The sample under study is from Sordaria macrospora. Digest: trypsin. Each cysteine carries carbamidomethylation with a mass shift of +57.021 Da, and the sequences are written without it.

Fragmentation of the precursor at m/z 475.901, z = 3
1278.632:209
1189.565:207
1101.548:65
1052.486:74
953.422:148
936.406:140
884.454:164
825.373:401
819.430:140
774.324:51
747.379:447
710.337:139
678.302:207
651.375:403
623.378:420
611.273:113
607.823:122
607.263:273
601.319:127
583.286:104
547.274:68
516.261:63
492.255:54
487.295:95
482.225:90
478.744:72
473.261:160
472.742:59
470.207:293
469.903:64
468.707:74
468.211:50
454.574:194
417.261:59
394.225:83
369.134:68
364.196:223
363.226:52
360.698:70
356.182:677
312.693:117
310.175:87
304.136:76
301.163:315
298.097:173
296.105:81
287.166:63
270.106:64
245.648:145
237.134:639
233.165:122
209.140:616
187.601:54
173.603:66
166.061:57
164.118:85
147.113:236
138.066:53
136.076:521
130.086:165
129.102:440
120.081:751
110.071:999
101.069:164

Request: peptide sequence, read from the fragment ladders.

The precursor, m/z 475.901 with charge state 3+, has neutral mass 1424.681 Da.

y-ion ladder, read starting at the C-terminus, from H2O plus a proton (19.018):
y1 147.113: +128.095 = K
y2 310.175: +163.062 = Y
y3 470.207: +160.032 = C(+57.02)
y4 607.263: +137.056 = H
y5 678.302: +71.039 = A
y6 825.373: +147.071 = F
y7 953.422: +128.049 = Q
y8 1052.486: +99.064 = V
y9 1189.565: +137.079 = H
MH+ minus the last y ion: 236.12 = a gap that fits H + V (order open)

Here is the b series, read from the N-terminus and starting from a proton (1.007):
b2 237.134: +236.127 = a gap that fits H + V (order open)
b4 473.261: +236.127 = a gap that fits H + V (order open)
b5 601.319: +128.058 = Q
b7 819.430: +218.111 = a gap that fits A + F (order open)

These singly charged ions give only part of the sequence: {236.127}HVQFAHCYK.

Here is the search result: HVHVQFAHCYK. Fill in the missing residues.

236.127 Da is HV, whose residues add up to 236.127.
Whole peptide: calculated 1424.677 Da, measured 1424.681.

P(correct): 99%
Ions assigned: imm H 110.071, imm F 120.081, y1-H2O 129.102, y1-NH3 130.086, imm Y 136.076, y1 147.113, b3²⁺ 187.601, a2 209.140, b2 237.134, internal HC 298.097, b5²⁺ 301.163, y4²⁺ 304.136, y2 310.175, b3-H2O 356.182, internal AHC 369.134, y7-NH3²⁺ 468.707, precursor-H2O³⁺ 469.903, y3 470.207, b4 473.261, b8²⁺ 478.744, b5 601.319, y4 607.263, y5 678.302, b7 819.430, y6 825.373, y7-NH3 936.406, y7 953.422, y8 1052.486, y9 1189.565
Probable co-eluting peptide: FLRPHYESM[+15.9949]TK/3 at m/z 475.57, with b3 417.261, y4 482.225, y5 611.273, b5 651.375